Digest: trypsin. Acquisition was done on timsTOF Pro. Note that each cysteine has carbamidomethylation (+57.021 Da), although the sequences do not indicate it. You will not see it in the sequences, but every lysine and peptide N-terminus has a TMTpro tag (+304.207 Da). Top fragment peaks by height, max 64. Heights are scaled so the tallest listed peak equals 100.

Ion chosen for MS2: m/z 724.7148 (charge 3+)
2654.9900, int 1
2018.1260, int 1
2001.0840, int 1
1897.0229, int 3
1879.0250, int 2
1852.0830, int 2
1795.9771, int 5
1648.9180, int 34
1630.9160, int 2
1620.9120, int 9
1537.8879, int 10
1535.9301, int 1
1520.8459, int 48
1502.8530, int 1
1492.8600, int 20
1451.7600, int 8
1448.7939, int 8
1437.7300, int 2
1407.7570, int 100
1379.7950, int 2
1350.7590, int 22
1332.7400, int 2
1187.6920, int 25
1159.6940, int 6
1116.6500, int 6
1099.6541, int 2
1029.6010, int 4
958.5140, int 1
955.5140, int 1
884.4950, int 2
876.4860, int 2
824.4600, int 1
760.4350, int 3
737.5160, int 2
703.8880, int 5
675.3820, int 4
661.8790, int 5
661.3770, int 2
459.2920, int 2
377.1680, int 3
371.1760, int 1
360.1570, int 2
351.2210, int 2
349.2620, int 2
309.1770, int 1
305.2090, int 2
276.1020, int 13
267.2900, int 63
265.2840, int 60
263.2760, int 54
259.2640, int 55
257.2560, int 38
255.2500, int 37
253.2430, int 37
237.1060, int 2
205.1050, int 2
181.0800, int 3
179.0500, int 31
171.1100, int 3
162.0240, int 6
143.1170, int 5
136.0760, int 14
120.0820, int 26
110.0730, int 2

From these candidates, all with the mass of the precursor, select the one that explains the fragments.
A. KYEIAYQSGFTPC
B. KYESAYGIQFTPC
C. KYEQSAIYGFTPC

Option B: KYESAYGIQFTPC. Compare the matched b and y ions: 6 for A, 11 for B and 6 for C.

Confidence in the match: confident
Interpreted peaks:
m/z 120.0820: imm F
m/z 136.0760: imm Y
m/z 179.0500: y1
m/z 276.1020: y2
m/z 737.5160: b1
m/z 1116.6500: b4
m/z 1159.6940: a5
m/z 1187.6920: b5
m/z 1332.7400: b6-H2O
m/z 1350.7590: b6
m/z 1407.7570: b7
m/z 1492.8600: a8
m/z 1502.8530: b8-H2O
m/z 1520.8459: b8
m/z 1630.9160: b9-H2O
m/z 1648.9180: b9
m/z 1795.9771: b10
m/z 1879.0250: b11-H2O
m/z 1897.0229: b11